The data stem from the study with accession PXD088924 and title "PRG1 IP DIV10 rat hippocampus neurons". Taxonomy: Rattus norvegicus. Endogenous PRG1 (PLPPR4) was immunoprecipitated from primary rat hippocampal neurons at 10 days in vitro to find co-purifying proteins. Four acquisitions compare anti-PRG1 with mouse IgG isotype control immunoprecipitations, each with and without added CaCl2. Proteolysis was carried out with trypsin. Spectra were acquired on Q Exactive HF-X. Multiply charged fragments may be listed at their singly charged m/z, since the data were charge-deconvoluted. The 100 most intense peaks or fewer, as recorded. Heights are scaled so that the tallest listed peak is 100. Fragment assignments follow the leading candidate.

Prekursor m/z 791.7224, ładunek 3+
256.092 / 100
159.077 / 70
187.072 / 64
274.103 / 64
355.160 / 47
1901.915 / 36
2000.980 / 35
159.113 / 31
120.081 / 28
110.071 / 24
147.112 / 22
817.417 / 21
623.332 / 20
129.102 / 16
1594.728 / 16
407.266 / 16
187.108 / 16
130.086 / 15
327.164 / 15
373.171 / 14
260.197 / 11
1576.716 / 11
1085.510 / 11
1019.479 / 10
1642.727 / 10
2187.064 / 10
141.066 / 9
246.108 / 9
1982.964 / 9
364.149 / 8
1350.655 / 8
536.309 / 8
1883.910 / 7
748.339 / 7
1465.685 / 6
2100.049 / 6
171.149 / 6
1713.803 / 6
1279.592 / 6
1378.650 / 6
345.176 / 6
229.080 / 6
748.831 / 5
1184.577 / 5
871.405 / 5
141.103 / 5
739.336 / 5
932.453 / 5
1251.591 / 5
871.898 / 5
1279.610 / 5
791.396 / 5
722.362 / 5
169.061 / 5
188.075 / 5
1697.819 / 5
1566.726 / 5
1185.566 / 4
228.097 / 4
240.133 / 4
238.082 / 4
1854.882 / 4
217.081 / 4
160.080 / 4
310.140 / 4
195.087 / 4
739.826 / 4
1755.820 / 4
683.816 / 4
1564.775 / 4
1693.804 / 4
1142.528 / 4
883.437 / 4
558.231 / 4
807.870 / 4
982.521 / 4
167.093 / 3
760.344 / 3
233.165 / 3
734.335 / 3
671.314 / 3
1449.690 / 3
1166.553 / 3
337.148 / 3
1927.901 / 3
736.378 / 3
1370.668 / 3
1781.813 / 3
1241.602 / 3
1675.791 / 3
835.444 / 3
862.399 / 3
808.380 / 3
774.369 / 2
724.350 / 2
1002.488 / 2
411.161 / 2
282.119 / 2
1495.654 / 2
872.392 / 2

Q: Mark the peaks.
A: 110.071 [immonium H]; 120.081 [immonium F]; 129.102 [y1-18]; 130.086 [y1-17]; 147.112 [y1]; 159.077 [a2]; 159.113 [internal SV-28]; 160.080 [a2 iso1]; 167.093 [internal GH-28]; 169.061 [b2-18]; 187.072 [b2]; 187.108 [internal SV]; 188.075 [b2 iso1]; 195.087 [internal GH]; 217.081 [internal SE]; 246.108 [a3]; 256.092 [b3-18]; 260.197 [y2]; 274.103 [b3]; 282.119 [internal GHS]; 345.176 [a4]; 355.160 [b4-18]; 364.149 [internal SEF]; 373.171 [b4]; 407.266 [y3]; 411.161 [internal GHSE]; 536.309 [y4]; 623.332 [y5]; 817.417 [y7]; 932.453 [y8]; 1019.479 [y9]; 1166.553 [y10]; 1279.610 [y11]; 1697.819 [y14]; 1883.910 [y16-18]; 1901.915 [y16]; 1982.964 [y17-18]; 2000.980 [y17]; 2100.049 [y18]; 2187.064 [y19]

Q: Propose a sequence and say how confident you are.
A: {"DASVVGFFRDLFSDGHSEFLK": 0.99}

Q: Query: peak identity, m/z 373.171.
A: What appears at m/z 373.171 is b4, namely the first 4 residues (DASV), charge 1+.